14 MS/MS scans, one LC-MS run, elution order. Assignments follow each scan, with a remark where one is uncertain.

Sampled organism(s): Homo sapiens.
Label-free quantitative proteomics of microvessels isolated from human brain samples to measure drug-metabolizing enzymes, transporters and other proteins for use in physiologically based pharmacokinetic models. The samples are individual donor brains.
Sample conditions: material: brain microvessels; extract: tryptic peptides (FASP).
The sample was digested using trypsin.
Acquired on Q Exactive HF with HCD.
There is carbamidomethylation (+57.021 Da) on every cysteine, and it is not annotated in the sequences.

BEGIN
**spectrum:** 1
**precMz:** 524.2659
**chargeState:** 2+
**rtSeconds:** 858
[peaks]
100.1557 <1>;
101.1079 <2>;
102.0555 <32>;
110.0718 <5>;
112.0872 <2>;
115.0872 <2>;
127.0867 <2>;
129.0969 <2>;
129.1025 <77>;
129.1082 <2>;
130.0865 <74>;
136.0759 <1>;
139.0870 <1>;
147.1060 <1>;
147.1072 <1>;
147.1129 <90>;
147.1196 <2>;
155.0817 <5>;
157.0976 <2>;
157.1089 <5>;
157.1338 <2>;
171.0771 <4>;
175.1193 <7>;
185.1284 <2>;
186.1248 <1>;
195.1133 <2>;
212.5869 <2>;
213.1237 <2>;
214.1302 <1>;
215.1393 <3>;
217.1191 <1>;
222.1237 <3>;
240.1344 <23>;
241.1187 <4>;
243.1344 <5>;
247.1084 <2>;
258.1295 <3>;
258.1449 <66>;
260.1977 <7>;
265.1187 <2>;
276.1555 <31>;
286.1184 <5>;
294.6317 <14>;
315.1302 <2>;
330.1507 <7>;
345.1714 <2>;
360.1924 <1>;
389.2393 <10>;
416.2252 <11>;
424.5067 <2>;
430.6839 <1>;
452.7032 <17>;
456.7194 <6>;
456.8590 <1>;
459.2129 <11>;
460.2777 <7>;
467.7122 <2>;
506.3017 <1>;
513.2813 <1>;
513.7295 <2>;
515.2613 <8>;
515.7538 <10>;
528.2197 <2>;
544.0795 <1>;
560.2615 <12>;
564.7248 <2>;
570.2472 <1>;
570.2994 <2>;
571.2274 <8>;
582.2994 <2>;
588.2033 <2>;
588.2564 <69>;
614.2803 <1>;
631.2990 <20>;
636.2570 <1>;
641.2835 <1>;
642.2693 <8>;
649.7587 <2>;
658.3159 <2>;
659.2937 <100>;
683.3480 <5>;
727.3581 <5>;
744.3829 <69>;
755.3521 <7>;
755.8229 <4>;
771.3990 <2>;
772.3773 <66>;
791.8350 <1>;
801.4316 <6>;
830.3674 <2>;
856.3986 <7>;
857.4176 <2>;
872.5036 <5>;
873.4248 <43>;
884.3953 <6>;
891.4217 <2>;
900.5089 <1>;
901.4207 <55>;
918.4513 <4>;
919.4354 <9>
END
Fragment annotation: 101.1079: imm K | 102.0555: imm E | 112.0872: imm R-NH3 | 129.1025: y1-H2O | 130.0865: y1-NH3 | 147.1129: y1 | 157.1338: int. AL-CO | 185.1284: int. AL | 214.1302: b2 | 215.1393: int. LE-CO | 243.1344: int. LE | 258.1449: y2-H2O | 276.1555: y2 | 286.1184: b5-NH3++ | 294.6317: b5++ | 315.1302: int. NEA | 330.1507: b6++ | 345.1714: b3 | 389.2393: y3 | 459.2129: b4 | 460.2777: y4 | 515.2613: prec-H2O++ | 515.7538: prec-NH3++ | 560.2615: a5 | 570.2472: b5-H2O | 571.2274: b5-NH3 | 588.2564: b5 | 631.2990: a6 | 641.2835: b6-H2O | 642.2693: b6-NH3 | 659.2937: b6 | 744.3829: a7 | 755.3521: b7-NH3 | 772.3773: b7 | 873.4248: a8 | 884.3953: b8-NH3 | 891.4217: y8 | 901.4207: b8
ID: RGMNEALEK
Assignment confidence: 0.99

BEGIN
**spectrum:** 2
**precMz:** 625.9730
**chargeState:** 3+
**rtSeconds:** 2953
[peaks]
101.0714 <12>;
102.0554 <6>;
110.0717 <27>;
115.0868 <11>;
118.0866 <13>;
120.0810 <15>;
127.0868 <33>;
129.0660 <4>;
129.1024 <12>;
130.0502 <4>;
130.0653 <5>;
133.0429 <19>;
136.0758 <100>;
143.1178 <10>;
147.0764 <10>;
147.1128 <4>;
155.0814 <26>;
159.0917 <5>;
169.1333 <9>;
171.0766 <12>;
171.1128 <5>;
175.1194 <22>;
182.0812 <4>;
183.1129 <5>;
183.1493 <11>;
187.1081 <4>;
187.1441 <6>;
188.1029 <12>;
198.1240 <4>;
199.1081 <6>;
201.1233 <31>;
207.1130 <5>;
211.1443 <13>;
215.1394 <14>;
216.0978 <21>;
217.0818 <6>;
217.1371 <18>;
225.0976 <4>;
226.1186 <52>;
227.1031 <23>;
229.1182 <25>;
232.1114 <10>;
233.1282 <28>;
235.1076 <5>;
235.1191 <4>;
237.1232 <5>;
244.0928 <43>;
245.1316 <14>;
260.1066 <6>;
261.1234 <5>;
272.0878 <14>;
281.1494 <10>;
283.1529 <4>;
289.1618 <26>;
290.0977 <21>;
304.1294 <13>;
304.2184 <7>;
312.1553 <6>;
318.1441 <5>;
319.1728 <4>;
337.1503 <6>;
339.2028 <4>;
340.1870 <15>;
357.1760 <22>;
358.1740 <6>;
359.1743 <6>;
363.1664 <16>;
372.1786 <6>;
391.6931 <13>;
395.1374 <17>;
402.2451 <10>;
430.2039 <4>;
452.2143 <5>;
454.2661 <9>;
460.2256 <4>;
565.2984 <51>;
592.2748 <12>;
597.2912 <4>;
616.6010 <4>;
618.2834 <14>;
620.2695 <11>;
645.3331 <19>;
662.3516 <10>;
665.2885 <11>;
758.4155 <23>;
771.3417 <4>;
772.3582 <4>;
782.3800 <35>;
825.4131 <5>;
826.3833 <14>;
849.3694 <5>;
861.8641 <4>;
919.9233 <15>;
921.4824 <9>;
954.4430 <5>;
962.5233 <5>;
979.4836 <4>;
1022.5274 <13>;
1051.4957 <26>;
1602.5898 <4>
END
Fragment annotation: 101.0714: imm Q | 102.0554: imm E | 110.0717: imm H | 118.0866: y1 | 136.0758: imm Y | 183.1493: a2 | 211.1443: b2 | 226.1186: int. PGA | 281.1494: y2 | 318.1441: int. YPG | 340.1870: b3 | 358.1740: int. PYP | 372.1786: int. PHH | 452.2143: int. PEPQ | 565.2984: b5 | 592.2748: y5 | 597.2912: int. PGAPHH | 662.3516: b6 | 825.4131: b7 | 826.3833: y7 | 954.4430: y9 | 979.4836: b9 | 1051.4957: y10
ID: LPEPQPYPGAPHHSSYV
Assignment confidence: 0.99

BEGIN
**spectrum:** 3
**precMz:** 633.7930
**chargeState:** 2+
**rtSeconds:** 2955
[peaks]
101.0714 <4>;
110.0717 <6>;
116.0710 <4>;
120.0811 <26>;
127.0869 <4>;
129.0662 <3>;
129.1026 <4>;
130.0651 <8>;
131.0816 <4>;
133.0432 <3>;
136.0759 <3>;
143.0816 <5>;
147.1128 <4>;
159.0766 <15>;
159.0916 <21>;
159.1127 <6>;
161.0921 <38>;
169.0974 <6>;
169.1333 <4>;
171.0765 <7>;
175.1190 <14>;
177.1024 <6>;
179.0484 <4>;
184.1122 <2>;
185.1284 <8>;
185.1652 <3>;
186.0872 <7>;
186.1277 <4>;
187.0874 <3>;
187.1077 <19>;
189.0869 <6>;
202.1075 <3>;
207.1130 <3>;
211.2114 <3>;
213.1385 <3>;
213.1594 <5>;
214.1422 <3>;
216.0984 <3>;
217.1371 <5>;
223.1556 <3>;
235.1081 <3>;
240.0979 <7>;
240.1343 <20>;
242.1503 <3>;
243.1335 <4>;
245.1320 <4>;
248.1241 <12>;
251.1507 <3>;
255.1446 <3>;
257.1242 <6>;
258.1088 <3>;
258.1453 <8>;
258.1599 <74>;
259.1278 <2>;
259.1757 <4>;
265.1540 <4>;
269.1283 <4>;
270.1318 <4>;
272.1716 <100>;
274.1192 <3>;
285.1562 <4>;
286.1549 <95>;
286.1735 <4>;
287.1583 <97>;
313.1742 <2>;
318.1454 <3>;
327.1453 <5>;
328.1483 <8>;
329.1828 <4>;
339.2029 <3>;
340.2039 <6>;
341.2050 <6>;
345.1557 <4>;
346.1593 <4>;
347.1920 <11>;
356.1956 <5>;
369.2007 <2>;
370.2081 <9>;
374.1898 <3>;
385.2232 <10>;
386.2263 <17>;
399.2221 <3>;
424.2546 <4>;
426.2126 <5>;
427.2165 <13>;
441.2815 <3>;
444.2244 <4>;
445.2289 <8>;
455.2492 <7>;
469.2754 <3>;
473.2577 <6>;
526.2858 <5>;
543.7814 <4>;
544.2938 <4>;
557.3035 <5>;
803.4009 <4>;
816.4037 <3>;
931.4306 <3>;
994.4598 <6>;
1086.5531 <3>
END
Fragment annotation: 120.0811: imm F | 133.0432: imm C(cam) | 161.0921: a2 | 171.0765: b2-H2O | 175.1190: y1 | 189.0869: b2 | 255.1446: y2-NH3 | 272.1716: y2 | 318.1454: b3-H2O | 557.3035: y5 | 816.4037: y7 | 931.4306: y8
ID: STFDCVVADPR
Assignment confidence: 0.99

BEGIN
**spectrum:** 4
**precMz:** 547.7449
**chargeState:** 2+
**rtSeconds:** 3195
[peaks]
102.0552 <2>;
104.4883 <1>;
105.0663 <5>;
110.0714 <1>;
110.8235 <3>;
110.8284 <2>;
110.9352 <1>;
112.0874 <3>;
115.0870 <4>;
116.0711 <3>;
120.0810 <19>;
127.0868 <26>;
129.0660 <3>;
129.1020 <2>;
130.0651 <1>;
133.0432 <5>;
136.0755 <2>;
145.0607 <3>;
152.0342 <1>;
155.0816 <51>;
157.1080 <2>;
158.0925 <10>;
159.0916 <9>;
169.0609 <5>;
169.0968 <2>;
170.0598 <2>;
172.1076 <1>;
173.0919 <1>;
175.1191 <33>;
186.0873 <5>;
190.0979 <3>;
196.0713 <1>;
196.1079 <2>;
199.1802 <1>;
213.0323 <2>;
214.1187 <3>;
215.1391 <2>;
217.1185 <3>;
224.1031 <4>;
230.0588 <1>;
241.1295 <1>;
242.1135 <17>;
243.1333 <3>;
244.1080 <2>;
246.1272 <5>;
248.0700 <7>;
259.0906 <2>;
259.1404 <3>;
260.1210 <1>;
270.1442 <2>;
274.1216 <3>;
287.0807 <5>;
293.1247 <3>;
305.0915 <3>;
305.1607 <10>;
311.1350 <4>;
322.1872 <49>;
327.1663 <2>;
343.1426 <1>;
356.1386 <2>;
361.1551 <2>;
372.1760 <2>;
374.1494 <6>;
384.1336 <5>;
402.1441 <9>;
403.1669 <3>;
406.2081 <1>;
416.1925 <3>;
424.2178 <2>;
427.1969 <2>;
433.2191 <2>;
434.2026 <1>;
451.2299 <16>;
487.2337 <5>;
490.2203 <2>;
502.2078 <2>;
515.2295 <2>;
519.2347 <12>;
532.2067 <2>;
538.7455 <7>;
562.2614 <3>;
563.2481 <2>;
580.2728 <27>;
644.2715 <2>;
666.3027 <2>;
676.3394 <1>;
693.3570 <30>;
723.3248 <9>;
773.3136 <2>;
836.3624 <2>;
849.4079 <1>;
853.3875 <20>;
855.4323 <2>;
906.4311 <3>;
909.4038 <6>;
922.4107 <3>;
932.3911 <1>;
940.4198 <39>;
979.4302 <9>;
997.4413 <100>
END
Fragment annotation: 102.0552: imm E | 112.0874: imm R-NH3 | 120.0810: imm F | 127.0868: a2 | 133.0432: imm C(cam) | 145.0607: int. GS | 155.0816: b2 | 157.1080: y1-H2O | 158.0925: y1-NH3 | 175.1191: y1 | 214.1187: a3 | 215.1391: int. LE-CO | 224.1031: b3-H2O | 230.0588: int. SC-H2O | 242.1135: b3 | 243.1333: int. LE | 246.1272: int. CL-CO | 248.0700: int. SC | 259.0906: int. EE | 274.1216: int. CL | 287.0807: int. GSC-H2O | 305.0915: int. GSC | 305.1607: y2-NH3 | 322.1872: y2 | 343.1426: int. SCL-H2O | 361.1551: int. SCL | 372.1760: int. LEE | 374.1494: a4 | 384.1336: b4-H2O | 402.1441: b4 | 403.1669: int. CLE | 427.1969: y6++ | 433.2191: y3-H2O | 434.2026: y3-NH3 | 451.2299: y3 | 487.2337: a5 | 490.2203: y8-H2O++ | 515.2295: b5 | 532.2067: int. CLEE | 538.7455: prec-H2O++ | 562.2614: y4-H2O | 563.2481: y4-NH3 | 580.2728: y4 | 644.2715: b6 | 693.3570: y5 | 773.3136: b7 | 836.3624: y6-NH3 | 853.3875: y6 | 922.4107: y7-H2O | 940.4198: y7 | 979.4302: y8-H2O | 997.4413: y8
ID: PGSCLEEFR
Assignment confidence: 0.90

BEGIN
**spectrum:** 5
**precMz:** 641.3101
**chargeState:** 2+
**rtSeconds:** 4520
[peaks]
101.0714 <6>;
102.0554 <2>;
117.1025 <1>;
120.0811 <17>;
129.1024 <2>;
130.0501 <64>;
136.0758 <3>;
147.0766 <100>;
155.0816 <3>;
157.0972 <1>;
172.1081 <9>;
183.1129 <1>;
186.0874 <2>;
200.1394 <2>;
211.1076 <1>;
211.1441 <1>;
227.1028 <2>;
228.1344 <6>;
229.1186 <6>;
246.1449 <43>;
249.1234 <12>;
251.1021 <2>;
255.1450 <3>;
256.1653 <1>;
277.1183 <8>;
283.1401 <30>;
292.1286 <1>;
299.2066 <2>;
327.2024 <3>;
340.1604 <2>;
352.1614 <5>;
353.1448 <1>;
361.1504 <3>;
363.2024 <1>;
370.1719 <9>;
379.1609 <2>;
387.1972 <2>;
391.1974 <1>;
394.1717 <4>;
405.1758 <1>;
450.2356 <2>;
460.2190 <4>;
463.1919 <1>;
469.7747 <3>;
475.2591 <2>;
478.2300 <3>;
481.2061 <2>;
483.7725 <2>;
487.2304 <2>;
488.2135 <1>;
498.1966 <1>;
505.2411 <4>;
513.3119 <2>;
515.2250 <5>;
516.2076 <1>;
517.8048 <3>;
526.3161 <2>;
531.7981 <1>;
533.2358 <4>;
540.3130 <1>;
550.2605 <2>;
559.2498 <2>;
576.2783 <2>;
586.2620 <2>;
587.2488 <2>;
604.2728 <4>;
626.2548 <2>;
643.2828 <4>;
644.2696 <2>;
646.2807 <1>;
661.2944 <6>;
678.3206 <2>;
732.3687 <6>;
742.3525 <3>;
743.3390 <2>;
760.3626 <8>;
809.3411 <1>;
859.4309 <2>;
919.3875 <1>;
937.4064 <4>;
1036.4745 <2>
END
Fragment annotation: 101.0714: imm Q | 102.0554: imm E | 120.0811: imm F | 129.1024: int. GV-CO | 130.0501: y1-NH3 | 136.0758: imm Y | 147.0766: y1 | 155.0816: int. PG | 157.0972: int. GV | 186.0874: int. GQ | 227.1028: int. EP | 228.1344: y2-H2O | 229.1186: y2-NH3 | 246.1449: y2 | 249.1234: a2 | 251.1021: int. SY | 256.1653: int. GVV | 277.1183: b2 | 283.1401: int. PGQ | 292.1286: int. YAG | 327.2024: y3-H2O | 361.1504: int. QSY-H2O | 370.1719: int. PGQS | 379.1609: int. QSY | 391.1974: int. YAGV | 533.2358: int. PGQSY | 559.2498: b5 | 604.2728: int. PGQSYA | 646.2807: b6 | 809.3411: b7 | 919.3875: b9-H2O | 937.4064: b9 | 1036.4745: b10
ID: FEPGQSYAGVVQ
Assignment confidence: 0.99

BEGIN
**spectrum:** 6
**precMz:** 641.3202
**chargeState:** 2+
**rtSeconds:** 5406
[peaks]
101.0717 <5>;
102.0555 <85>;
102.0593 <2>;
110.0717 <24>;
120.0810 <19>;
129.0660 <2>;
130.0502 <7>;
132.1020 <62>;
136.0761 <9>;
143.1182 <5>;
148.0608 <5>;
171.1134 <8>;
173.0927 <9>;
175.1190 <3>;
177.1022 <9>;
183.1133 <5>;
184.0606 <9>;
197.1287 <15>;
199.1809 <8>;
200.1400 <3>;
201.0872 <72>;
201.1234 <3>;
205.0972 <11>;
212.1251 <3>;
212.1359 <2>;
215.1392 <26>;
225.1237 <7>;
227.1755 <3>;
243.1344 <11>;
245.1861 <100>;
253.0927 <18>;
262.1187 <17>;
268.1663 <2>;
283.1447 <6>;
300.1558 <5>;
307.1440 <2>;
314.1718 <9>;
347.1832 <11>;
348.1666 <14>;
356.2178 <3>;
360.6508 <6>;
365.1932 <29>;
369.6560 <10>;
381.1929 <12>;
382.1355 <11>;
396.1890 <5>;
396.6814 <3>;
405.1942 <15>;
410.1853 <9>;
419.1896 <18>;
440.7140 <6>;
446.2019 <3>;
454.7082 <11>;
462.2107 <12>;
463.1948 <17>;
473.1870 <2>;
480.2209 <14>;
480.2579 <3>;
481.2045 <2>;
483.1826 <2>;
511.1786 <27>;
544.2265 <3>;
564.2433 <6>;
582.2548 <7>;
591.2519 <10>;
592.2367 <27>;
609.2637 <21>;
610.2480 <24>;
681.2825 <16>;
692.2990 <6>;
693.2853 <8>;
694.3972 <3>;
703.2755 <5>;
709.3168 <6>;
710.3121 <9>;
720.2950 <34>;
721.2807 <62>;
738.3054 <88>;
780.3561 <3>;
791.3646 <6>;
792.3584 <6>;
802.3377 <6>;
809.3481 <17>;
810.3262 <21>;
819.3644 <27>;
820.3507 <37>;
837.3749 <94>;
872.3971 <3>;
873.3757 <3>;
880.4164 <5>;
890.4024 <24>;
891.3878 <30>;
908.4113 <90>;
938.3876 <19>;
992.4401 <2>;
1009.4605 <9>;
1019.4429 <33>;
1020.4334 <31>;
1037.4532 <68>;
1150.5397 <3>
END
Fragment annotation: 101.0717: a1 | 102.0555: imm E | 110.0717: imm H | 132.1020: y1 | 143.1182: int. VA-CO | 171.1134: int. VA | 173.0927: int. AE-CO | 200.1400: a2 | 201.0872: int. AE | 215.1392: int. EL-CO | 225.1237: int. EL-H2O | 227.1755: y2-H2O | 243.1344: int. EL | 245.1861: y2 | 253.0927: int. HD | 300.1558: int. EVA | 314.1718: int. AEL | 347.1832: b3-H2O | 348.1666: b3-NH3 | 356.2178: y3-H2O | 360.6508: b6-H2O++ | 365.1932: b3 | 369.6560: b6++ | 382.1355: int. HDE | 410.1853: b7-H2O++ | 419.1896: b7++ | 454.7082: b8++ | 462.2107: b4-H2O | 463.1948: b4-NH3 | 473.1870: int. DEEV | 480.2209: b4 | 481.2045: int. VHDE | 511.1786: int. HDEE | 591.2519: b5-H2O | 592.2367: b5-NH3 | 609.2637: b5 | 710.3121: a6 | 720.2950: b6-H2O | 721.2807: b6-NH3 | 738.3054: b6 | 819.3644: b7-H2O | 820.3507: b7-NH3 | 837.3749: b7 | 880.4164: a8 | 890.4024: b8-H2O | 891.3878: b8-NH3 | 908.4113: b8 | 1009.4605: a9 | 1019.4429: b9-H2O | 1020.4334: b9-NH3 | 1037.4532: b9 | 1150.5397: b10
ID: QVHDEEVAELL
Assignment confidence: 0.99

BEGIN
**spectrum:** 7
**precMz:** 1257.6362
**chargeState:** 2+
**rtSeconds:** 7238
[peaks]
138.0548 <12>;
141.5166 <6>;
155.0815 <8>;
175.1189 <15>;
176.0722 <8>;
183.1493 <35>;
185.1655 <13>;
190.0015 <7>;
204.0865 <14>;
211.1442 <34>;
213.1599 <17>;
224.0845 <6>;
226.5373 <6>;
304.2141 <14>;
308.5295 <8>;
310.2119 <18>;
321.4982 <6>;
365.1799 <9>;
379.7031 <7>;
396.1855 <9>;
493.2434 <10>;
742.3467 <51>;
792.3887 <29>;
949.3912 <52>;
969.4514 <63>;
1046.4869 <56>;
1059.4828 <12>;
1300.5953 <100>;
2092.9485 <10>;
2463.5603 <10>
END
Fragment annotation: 155.0815: int. PG | 175.1189: y1 | 183.1493: int. PL-CO | 185.1655: a2 | 211.1442: int. PL | 213.1599: b2 | 310.2119: b3 | 365.1799: int. PGPP[+15.9949] | 396.1855: int. P[+15.9949]GPQ | 493.2434: int. PGPP[+15.9949]GA | 742.3467: y7 | 969.4514: y20++ | 1046.4869: y22++ | 1059.4828: y10 | 1300.5953: y13
ID: IVPLPGPP[+15.9949]GAEGLPGSP[+15.9949]GFP[+15.9949]GPQGDR
Assignment confidence: 0.30
Competing matches: other [0.70]

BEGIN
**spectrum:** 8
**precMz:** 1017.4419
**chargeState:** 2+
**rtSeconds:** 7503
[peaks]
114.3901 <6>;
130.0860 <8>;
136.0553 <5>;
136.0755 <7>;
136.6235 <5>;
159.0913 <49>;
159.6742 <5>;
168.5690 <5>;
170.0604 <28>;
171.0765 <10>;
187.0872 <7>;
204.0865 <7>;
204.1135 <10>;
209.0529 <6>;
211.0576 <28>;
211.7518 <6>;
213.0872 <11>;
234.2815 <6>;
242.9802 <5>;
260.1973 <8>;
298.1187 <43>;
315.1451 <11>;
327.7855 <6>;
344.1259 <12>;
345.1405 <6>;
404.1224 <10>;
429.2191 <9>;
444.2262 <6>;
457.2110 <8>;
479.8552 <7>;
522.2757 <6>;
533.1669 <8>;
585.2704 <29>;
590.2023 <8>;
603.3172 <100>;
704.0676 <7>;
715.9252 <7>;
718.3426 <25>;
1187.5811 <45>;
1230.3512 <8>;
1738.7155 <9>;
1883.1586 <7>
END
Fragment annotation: 130.0860: y1-NH3 | 159.0913: imm W | 213.0872: int. DP | 260.1973: y2 | 298.1187: b2-NH3 | 315.1451: b2 | 344.1259: int. PDM | 404.1224: int. QCD | 457.2110: int. PDMI | 533.1669: int. CDQE | 585.2704: int. PCLVD | 590.2023: b4 | 603.3172: y5 | 718.3426: y6 | 1187.5811: y10
ID: WQCDQEPCLVDPDMIK
Assignment confidence: 0.90

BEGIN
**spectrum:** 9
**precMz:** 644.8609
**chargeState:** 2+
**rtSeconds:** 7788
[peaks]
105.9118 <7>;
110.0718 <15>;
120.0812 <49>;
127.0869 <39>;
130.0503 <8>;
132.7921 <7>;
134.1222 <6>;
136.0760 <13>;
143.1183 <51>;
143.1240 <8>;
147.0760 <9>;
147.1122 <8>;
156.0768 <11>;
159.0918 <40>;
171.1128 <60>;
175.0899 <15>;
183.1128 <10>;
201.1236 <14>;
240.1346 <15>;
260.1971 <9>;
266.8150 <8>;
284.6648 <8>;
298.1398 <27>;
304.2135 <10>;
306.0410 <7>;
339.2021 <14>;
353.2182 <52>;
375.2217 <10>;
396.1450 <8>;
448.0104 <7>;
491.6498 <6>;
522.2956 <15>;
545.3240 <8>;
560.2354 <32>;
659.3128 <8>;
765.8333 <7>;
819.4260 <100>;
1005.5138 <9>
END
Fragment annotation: 120.0812: imm F | 143.1183: a2 | 147.1122: y1 | 171.1128: b2 | 183.1128: int. IS-H2O | 201.1236: int. IS | 260.1971: y2 | 298.1398: int. PAE | 353.2182: b4-H2O | 375.2217: y3 | 522.2956: y4 | 560.2354: int. PAEFD | 819.4260: y7 | 1005.5138: y9
ID: AVISVPAEFDLK
Assignment confidence: 0.99

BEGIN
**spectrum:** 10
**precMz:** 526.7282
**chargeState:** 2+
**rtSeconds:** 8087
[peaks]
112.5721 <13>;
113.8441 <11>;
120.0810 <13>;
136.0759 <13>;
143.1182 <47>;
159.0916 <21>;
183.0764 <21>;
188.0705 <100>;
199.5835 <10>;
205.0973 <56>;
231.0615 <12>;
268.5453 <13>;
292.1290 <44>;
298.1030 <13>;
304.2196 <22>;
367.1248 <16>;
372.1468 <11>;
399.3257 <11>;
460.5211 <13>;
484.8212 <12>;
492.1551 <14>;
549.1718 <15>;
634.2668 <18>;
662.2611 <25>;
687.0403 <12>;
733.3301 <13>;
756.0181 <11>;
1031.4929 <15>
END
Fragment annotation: 120.0810: imm F | 159.0916: imm W | 205.0973: b2 | 292.1290: b3
ID: FGSPADSWW
Assignment confidence: 0.40
Competing matches: other [0.60]

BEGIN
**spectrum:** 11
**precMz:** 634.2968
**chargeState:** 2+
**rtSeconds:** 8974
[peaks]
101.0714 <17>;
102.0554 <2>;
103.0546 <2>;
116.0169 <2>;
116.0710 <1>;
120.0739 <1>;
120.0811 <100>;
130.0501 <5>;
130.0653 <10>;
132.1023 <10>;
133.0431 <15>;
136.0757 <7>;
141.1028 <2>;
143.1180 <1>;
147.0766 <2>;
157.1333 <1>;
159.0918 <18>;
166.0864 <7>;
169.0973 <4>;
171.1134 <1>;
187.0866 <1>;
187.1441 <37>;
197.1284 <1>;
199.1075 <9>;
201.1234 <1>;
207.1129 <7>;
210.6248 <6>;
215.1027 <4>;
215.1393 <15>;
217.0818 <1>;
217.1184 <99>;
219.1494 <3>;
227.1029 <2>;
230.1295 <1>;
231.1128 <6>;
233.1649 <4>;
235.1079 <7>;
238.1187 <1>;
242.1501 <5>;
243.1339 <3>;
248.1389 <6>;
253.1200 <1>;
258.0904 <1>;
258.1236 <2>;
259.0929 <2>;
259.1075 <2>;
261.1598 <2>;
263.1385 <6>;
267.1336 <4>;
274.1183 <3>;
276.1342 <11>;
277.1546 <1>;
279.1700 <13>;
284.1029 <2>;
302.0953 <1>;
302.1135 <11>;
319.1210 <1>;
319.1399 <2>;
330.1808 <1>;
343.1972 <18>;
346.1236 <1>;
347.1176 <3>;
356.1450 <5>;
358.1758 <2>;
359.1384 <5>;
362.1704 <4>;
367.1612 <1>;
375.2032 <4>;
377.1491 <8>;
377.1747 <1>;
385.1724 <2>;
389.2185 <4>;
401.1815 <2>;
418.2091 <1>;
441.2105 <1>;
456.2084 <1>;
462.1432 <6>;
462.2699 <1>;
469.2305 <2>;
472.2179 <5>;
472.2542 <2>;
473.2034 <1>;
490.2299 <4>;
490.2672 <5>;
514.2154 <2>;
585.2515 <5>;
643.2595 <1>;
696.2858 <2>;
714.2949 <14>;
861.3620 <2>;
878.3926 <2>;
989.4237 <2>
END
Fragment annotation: 101.0714: imm Q | 102.0554: imm E | 120.0811: imm F | 132.1023: y1 | 141.1028: a2 | 169.0973: b2 | 261.1598: y2-H2O | 279.1700: y2 | 346.1236: int. SEE | 385.1724: int. PASE | 389.2185: y3-H2O | 456.2084: b5 | 514.2154: int. PASEE | 585.2515: b6 | 643.2595: int. PASEEE | 696.2858: b7-H2O | 714.2949: b7 | 861.3620: b8 | 989.4237: b9
ID: APASEEEFQFL
Assignment confidence: 0.90

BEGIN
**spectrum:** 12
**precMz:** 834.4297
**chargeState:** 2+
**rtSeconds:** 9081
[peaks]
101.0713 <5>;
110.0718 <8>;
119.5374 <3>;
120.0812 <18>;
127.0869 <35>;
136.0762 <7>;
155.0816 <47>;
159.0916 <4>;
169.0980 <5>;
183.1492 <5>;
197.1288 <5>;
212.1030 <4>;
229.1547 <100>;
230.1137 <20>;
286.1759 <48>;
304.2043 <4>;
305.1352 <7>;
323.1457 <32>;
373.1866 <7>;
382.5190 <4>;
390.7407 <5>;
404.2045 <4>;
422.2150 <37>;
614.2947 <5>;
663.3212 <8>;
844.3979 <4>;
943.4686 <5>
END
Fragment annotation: 101.0713: imm Q | 110.0718: imm H | 120.0812: imm F | 127.0869: int. PG-CO | 155.0816: int. PG | 197.1288: int. VP | 229.1547: y2 | 286.1759: y3 | 305.1352: b3-H2O | 323.1457: b3 | 373.1866: int. PFQ | 404.2045: b4-H2O | 422.2150: b4 | 614.2947: int. PGSPFQ | 663.3212: b7
ID: GQHVPGSPFQFTVGPL
Assignment confidence: 0.90

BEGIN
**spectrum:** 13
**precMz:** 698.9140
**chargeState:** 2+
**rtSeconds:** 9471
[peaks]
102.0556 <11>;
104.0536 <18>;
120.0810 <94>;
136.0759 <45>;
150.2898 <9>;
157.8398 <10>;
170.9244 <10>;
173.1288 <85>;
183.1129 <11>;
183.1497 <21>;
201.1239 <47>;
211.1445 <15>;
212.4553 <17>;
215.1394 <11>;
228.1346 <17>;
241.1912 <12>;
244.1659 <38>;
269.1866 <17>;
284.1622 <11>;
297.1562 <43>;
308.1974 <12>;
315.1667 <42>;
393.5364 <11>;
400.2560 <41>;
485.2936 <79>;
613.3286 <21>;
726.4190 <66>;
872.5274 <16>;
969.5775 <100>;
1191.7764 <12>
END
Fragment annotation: 120.0810: imm F | 173.1288: a2 | 183.1129: b2-H2O | 183.1497: int. LP-CO | 201.1239: b2 | 211.1445: int. LP | 215.1394: int. LT | 228.1346: int. LGG | 244.1659: y2 | 297.1562: b4-H2O | 308.1974: int. LPP | 315.1667: b4 | 485.2936: y9++ | 872.5274: y8 | 969.5775: y9
ID: SLGGLPPLTGFLPK
Assignment confidence: 0.90

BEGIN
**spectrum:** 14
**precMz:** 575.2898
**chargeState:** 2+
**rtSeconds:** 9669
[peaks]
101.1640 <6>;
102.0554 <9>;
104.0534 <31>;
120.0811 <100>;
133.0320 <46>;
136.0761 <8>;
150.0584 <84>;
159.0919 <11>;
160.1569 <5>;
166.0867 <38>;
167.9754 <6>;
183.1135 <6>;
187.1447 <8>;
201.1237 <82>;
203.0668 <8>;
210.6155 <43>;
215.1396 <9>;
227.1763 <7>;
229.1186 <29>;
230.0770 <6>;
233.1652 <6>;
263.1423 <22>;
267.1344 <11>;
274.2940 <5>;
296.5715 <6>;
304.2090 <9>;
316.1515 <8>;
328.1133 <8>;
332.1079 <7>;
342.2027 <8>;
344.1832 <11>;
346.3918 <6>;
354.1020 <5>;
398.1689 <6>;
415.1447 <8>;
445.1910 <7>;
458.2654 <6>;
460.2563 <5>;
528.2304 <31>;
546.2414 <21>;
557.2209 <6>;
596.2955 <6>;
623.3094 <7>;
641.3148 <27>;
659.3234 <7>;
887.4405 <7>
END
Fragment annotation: 102.0554: imm E | 104.0534: imm M | 150.0584: y1 | 183.1135: b2-H2O | 187.1447: int. TL-CO | 201.1237: b2 | 203.0668: int. SD | 215.1396: int. TL | 227.1763: int. LI | 229.1186: int. ID | 263.1423: y2 | 316.1515: b3 | 332.1079: int. SDE | 342.2027: int. LID | 344.1832: int. ETL | 445.1910: b4 | 528.2304: b5-H2O | 546.2414: b5 | 641.3148: b6-H2O | 659.3234: b6 | 887.4405: b8
ID: LSDETLIDIM
Assignment confidence: 0.99